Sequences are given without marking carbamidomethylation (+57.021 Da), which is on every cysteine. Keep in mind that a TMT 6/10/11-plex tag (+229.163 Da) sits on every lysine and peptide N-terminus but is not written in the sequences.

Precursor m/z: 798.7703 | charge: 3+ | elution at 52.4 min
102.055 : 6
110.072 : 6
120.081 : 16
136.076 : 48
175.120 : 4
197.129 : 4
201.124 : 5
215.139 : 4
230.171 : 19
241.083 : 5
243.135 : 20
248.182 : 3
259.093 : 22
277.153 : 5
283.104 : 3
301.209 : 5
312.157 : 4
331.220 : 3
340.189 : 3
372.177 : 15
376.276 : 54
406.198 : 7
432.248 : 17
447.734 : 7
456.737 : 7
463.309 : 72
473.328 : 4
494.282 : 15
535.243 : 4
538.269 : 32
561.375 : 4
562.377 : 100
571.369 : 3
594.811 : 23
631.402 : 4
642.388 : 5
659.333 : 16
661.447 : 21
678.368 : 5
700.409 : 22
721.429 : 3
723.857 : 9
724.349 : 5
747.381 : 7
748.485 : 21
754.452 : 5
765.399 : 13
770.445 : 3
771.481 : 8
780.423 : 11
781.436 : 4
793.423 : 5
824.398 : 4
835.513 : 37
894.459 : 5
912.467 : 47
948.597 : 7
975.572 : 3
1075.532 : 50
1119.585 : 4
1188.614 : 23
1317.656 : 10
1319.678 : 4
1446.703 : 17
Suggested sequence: TYPSSFYLEEISSVVSK - 99%
Modified residues: only the fixed ones
Theoretical neutral mass: 2393.2772 Da
Cleavages seen: 15 of 16
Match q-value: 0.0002
Measured neutral mass: 2393.289 Da
Stretches of unproven order: P3-S4
Matched peaks: 376.28 -> y1, 463.31 -> y2, 562.38 -> y3, 661.45 -> y4, 748.49 -> y5, 835.51 -> y6, 948.60 -> y7, 331.22 -> b1, 494.28 -> b2, 678.37 -> b4, 765.40 -> b5, 912.47 -> b6, 1075.53 -> b7, 1188.61 -> b8, 1317.66 -> b9, 1446.70 -> b10, 894.46 -> b6-H2O, 201.12 -> int(IS), 215.14 -> int(LE-CO), 241.08 -> int(EE-H2O), 243.14 -> int(LE), 259.09 -> int(EE), 277.15 -> int(YL), 372.18 -> int(LEE), 406.20 -> int(YLE), 535.24 -> int(YLEE), 102.06 -> imm(E), 120.08 -> imm(F), 136.08 -> imm(Y), 230.17 -> tag ion

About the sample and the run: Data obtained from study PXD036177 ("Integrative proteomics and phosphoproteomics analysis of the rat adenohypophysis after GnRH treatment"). Organism of origin: Rattus norvegicus. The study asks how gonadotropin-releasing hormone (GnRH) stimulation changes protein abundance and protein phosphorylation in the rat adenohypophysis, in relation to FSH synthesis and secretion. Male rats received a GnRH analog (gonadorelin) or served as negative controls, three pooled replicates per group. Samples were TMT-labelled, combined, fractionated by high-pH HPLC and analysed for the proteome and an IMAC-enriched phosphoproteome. Digestion protease: trypsin. Fragmentation: HCD; instrument: Q Exactive HF.